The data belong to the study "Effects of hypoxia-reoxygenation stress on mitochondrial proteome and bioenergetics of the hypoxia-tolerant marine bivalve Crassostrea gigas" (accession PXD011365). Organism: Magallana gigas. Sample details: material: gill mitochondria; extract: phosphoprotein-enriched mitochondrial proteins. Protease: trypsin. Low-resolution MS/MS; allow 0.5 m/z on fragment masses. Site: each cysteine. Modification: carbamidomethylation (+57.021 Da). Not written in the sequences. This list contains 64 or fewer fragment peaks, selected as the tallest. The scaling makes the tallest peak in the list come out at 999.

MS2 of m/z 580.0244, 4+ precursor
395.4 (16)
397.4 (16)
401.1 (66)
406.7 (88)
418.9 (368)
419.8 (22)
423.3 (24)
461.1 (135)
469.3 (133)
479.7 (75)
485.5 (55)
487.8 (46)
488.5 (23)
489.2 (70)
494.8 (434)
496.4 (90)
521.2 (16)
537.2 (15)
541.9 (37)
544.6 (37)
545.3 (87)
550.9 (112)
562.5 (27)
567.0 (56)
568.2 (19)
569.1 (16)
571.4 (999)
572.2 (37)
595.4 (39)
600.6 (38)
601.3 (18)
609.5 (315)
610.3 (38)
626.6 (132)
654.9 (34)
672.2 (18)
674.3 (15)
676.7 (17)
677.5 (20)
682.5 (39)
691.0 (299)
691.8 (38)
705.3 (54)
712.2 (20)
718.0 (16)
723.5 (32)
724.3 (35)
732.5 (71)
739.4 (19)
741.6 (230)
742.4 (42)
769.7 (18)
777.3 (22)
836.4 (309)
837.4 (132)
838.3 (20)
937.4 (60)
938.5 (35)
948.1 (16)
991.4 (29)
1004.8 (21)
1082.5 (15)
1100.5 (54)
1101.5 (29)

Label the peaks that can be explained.
- 836.4: y7
- 418.9: y7(2+)
- 937.4: y8 +T
- 469.3: y8(2+)
- 1100.5: y9 +Y
- 550.9: y9(2+)
- 991.4: b8
- 496.4: b8(2+)
- 609.5: b10(2+) +PE
- 691.0: b11(2+) +Y
- 741.6: b12(2+) +T
- 837.4: y7+i
- 938.5: y8+i
- 1101.5: y9+i

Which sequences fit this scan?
{"WVHPEIDNPEYTPDSNLYK": "99%"}

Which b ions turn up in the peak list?
b8, b10, b11 and b12.

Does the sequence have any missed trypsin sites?
No site was missed.